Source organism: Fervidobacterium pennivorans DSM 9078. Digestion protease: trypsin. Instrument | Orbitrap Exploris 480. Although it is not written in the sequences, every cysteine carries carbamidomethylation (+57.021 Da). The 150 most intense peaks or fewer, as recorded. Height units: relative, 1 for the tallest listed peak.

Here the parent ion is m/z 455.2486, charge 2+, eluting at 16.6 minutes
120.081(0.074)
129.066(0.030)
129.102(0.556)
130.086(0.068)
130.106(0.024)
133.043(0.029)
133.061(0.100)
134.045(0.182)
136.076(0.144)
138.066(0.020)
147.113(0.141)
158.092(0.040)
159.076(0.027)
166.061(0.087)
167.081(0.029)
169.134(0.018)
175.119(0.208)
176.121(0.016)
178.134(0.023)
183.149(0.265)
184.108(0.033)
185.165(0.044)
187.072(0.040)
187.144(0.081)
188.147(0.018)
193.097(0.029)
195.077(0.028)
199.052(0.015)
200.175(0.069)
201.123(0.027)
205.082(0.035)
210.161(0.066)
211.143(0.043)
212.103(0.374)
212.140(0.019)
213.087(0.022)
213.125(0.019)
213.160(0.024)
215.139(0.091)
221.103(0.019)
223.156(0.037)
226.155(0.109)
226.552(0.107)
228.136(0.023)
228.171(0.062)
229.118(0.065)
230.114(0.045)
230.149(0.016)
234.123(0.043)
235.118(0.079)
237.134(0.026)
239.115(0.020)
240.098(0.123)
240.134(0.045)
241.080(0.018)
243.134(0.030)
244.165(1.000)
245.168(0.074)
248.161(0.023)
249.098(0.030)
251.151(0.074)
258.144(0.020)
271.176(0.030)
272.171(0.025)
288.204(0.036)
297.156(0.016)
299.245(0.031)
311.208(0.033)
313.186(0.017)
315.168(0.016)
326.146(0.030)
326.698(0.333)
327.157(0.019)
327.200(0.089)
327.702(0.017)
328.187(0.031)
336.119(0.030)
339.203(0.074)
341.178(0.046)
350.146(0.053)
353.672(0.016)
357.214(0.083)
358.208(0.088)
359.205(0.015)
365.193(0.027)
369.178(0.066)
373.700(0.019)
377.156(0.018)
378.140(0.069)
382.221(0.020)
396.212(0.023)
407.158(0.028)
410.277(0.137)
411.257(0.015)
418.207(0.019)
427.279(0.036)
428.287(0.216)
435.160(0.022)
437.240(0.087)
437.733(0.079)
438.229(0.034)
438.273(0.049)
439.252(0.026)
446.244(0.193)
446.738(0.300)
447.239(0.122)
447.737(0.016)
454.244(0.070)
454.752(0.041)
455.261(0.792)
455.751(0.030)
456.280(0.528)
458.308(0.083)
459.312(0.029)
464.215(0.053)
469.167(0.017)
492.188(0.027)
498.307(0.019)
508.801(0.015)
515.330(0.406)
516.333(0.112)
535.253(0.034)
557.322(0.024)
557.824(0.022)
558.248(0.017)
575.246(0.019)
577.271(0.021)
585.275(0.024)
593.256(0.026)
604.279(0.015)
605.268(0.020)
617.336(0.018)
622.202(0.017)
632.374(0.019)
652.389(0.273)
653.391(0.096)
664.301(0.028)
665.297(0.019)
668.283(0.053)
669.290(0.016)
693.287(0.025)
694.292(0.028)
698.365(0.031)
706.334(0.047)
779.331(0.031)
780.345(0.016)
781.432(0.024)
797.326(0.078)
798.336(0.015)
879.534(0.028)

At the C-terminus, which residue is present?
R = arginine.

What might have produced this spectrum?
QEHGGIIR
Confidence: secure, 99%
Other possibilities: none in contention

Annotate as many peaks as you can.
mz,ion
175.119,y1 +R
288.204,y2 +I
458.308,y4 +GI
515.330,y5 +G
652.389,y6 +H
326.698,y6(2+)
781.432,y7 +E
158.092,y1-17
271.176,y2-17
498.307,y5-17
240.098,b2-18
241.080,b2-17
377.156,b3-18
378.140,b3-17
435.160,b4-17
492.188,b5-17
604.279,b6-18
605.268,b6-17
230.114,a2
446.244,parent-18(2+)
446.738,parent-17(2+)
228.136,int GGI
365.193,int HGGI
176.121,y1 M+1
327.200,y6(2+) M+1
327.702,y6(2+) M+2
447.239,parent-17(2+) M+1
447.737,parent-17(2+) M+2
459.312,y4 M+1
516.333,y5 M+1
653.391,y6 M+1

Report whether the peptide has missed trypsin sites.
None.

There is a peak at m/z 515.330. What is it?
You are looking at y5 at m/z 515.330, which corresponds to the last 5 residues (GGIIR), charge 1+.